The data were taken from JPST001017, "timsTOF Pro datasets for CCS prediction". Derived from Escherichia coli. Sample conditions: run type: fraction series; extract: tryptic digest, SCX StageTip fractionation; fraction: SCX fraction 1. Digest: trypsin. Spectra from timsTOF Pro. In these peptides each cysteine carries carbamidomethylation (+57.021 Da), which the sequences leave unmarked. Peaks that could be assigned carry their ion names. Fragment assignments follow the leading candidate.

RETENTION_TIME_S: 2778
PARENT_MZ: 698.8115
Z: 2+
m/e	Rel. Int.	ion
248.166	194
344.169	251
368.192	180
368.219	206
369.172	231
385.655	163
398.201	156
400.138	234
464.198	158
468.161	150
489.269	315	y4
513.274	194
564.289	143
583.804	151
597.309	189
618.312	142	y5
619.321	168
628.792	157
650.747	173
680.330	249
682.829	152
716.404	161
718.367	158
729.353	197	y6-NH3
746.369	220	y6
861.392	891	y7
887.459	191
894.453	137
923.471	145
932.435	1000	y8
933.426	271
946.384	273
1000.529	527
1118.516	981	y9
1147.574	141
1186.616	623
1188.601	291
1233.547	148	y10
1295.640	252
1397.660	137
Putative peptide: YDWADQESLNR
Conf.: 99%
Chemical formula: C60H85N17O22
Precursor mass error: +2.1 ppm
Matched intensity: 36%
Backbone bonds with an ion: 7 of 10
Measured neutral mass: 1395.608 Da
Order taken from the database: S8-R11